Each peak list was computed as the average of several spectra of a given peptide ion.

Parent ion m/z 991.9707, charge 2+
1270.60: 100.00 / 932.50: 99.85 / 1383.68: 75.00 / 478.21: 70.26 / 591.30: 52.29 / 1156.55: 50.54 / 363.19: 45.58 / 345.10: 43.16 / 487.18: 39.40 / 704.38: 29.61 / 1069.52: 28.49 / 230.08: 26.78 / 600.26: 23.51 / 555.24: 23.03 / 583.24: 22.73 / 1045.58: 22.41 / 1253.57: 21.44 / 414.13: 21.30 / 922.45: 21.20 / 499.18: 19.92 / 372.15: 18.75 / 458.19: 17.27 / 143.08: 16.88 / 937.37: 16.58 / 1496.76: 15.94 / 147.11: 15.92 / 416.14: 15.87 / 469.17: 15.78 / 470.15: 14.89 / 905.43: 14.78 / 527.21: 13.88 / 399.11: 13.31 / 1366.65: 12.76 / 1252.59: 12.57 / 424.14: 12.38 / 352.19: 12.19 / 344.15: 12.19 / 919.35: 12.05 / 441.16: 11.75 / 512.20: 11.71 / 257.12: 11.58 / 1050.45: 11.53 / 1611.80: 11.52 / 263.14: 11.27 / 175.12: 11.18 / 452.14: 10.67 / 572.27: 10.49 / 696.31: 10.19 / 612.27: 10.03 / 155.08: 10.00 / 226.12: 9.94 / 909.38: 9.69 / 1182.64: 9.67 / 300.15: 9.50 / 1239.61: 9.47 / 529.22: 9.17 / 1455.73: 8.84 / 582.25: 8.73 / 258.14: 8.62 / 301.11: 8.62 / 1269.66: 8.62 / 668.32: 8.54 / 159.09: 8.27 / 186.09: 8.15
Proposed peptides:
1. AANDDLLNSF(+31.99)WLLDSEK: 99%
Modified residues: dioxidation on F10
Backbone bonds with an ion: 13 of 16
Species: Escherichia coli
Order not shown by the fragments: F10-W11, S15-E16
Matched peaks:
1270.60	y10
1383.68	y11
478.21	y4
591.30	y5
1156.55	y9
363.19	y3
345.10	int NDD
487.18	b5
704.38	y6
1069.52	y8
230.08	int ND
600.26	b6
583.24	b6-NH3
1253.57	y10-NH3
372.15	b4
458.19	int NDDL
143.08	b2
1496.76	y12
147.11	y1
416.14	int ANDD
469.17	b5-H2O
470.15	b5-NH3
1366.65	y11-NH3
1252.59	y10-H2O
344.15	int DDL
257.12	b3
1611.80	y13
572.27	a6
696.31	b7-NH3
582.25	b6-H2O
258.14	y2-H2O
301.11	int AND
159.09	W immonium
186.09	int AN

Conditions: Derived from Escherichia coli. Frag. method: HCD.